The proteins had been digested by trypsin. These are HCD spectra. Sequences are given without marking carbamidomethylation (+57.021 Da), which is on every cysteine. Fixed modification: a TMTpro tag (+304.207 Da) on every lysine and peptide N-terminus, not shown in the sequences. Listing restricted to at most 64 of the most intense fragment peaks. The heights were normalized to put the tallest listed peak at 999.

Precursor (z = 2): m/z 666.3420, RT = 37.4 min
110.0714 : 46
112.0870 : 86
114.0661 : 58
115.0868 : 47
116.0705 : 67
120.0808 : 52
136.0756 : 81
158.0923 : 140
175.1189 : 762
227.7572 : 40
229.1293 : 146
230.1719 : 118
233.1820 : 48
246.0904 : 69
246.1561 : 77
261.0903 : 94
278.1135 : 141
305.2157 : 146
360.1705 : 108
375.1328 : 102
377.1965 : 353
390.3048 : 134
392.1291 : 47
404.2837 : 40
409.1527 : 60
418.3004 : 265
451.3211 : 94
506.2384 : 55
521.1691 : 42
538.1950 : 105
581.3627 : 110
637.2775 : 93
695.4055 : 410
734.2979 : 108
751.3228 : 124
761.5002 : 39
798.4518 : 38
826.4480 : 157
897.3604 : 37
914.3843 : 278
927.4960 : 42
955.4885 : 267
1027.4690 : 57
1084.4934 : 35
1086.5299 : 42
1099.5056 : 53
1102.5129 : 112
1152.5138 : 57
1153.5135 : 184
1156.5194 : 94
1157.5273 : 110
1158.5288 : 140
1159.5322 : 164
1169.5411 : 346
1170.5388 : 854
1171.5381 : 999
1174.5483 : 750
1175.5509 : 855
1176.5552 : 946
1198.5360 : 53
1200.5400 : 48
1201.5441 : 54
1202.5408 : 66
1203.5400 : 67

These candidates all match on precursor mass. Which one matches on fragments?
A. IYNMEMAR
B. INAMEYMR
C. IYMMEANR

Answer: A

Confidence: 0.99
What each peak is: 112.09 imm R-NH3, 136.08 imm Y, 158.09 y1-NH3, 175.12 y1, 229.13 y2-NH3, 246.16 y2, 305.22 tag ion, 360.17 y3-NH3, 375.13 internal-NME, 377.20 y3, 390.30 a1, 392.13 internal-MEM, 409.15 internal-YNM, 418.30 b1, 506.24 y4, 538.20 internal-YNME, 581.36 b2, 637.28 y5, 695.41 b3, 734.30 y6-NH3, 751.32 y6, 798.45 a4, 826.45 b4, 897.36 y7-NH3, 914.38 y7, 927.50 a5, 955.49 b5, 1086.53 b6